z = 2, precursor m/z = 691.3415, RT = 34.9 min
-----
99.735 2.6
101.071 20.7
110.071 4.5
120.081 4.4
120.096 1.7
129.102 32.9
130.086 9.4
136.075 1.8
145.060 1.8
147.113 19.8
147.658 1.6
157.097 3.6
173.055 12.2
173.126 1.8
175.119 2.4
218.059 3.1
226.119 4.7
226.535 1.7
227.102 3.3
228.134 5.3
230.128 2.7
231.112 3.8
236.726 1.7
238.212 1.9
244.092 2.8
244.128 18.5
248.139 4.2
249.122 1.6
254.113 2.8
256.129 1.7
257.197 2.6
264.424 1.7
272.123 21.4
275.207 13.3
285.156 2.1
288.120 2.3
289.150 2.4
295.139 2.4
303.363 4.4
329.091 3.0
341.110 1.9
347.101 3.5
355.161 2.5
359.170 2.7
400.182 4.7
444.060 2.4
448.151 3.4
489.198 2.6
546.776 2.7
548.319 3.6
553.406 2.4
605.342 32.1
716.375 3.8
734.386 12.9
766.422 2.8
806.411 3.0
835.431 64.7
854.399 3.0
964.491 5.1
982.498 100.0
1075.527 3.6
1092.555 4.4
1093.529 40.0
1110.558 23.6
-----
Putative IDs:
- DGVQFTEGC(+57.02)IKK | 99%
Mods: carbamidomethylation on C9
Elemental formula: C59H96N16O20S
Calculated mass: 1380.6708 Da
Precursor error: -1.7 ppm
Explained intensity: 86%
Measured neutral mass: 1380.668 Da
Fragment matches: 101.07 imm. Q, 120.08 imm. F, 129.10 y1-H2O, 130.09 y1-NH3, 145.06 a2, 147.11 y1, 157.10 internal GV, 173.06 b2, 218.06 internal GC(+57.02), 228.13 internal VQ, 231.11 internal FT-H2O, 244.13 a3, 249.12 internal FT, 254.11 b3-H2O, 257.20 y2-H2O, 272.12 b3, 275.21 y2, 285.16 internal GVQ, 288.12 internal TEG, 329.09 internal EGC(+57.02)-H2O, 347.10 internal EGC(+57.02), 400.18 b4, 448.15 internal TEGC(+57.02), 546.78 y9-H2O++, 548.32 y4, 605.34 y5, 716.38 y6-H2O, 734.39 y6, 835.43 y7, 964.49 y8-H2O, 982.50 y8, 1092.56 y9-H2O, 1093.53 y9-NH3, 1110.56 y9

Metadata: Sample source (organism): Schistosoma mansoni. Sample details: material: esophageal fragment of adult worm; time: adult, 45 days after mouse infection. The protein sample was treated with trypsin for digestion. The mass spectrometer used for acquisition was Q Exactive HF.